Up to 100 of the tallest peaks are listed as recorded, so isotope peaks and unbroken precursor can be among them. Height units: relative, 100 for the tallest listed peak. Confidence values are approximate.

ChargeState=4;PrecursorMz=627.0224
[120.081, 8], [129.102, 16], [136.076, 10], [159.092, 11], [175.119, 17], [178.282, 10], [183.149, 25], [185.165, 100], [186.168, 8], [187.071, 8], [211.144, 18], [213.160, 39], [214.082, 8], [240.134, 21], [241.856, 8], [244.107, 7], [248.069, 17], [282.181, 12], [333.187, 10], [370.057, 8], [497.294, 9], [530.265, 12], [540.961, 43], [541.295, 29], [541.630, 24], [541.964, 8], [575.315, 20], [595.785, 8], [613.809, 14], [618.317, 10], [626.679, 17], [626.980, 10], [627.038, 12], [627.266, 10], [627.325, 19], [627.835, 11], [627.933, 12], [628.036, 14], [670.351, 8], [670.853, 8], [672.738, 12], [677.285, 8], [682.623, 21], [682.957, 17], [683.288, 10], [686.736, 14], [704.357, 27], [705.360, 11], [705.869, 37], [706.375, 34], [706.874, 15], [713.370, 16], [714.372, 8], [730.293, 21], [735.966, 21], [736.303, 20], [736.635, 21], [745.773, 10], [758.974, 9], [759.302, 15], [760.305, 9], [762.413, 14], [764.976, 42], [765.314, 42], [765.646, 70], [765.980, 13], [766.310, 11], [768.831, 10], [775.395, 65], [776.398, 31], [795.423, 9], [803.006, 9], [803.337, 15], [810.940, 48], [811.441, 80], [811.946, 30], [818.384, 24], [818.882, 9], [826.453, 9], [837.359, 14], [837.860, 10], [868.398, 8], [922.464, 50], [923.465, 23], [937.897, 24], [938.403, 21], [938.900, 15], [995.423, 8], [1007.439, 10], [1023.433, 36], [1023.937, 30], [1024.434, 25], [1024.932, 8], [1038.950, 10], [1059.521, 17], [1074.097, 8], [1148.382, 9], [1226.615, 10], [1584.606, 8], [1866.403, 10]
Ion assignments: 175.119 y_1, 333.187 y_3, 575.315 y_5, 704.357 y_6, 775.395 y_7, 922.464 y_8, 1059.521 y_9, 530.265 y_9²⁺, 595.785 y_10²⁺, 768.831 y_13²⁺, 837.359 y_14²⁺, 937.897 y_17²⁺, 1023.433 y_19²⁺, 682.623 y_19³⁺, 735.966 y_20³⁺, 764.976 y_21³⁺, 213.160 b_2, 282.181 b_3-H2O, 185.165 a_2, 120.081 Imm-F, 186.168 a_2 iso1, 682.957 y_19³⁺ iso1, 683.288 y_19³⁺ iso2, 705.360 y_6 iso1, 736.303 y_20³⁺ iso1, 736.635 y_20³⁺ iso2, 765.314 y_21³⁺ iso1, 765.646 y_21³⁺ iso2, 765.980 y_21³⁺ iso3, 776.398 y_7 iso1, 837.860 y_14²⁺ iso1, 923.465 y_8 iso1, 938.403 y_17²⁺ iso1, 938.900 y_17²⁺ iso2, 1023.937 y_19²⁺ iso1, 1024.434 y_19²⁺ iso2, 1024.932 y_19²⁺ iso3
Likeliest peptide: VLSC(cam)GNGGSHC(cam)DAMHFAEELTGR (secure)
Modified residues: carbamidomethylation on C4 and carbamidomethylation on C11 | Monoisotopic mass: 2504.0631 Da | Error: -1.0 ppm | Explained intensity: 49% | Bonds covered: 14 of 22 | Protein match: Phosphoheptose isomerase (gmhA, P63225) | Residues: 47-69 | Taxon: Escherichia coli | Measured neutral mass: 2504.060 Da | Order not shown by the fragments: V1-L2, G5-N6, G7-S9, C11-A13, E19-L20, T21-G22

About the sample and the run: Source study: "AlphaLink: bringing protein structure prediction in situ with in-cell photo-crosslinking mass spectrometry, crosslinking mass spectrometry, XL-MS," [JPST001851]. The sample comes from Escherichia coli. For digestion, trypsin was used. The instrument in this experiment was Orbitrap Fusion Lumos.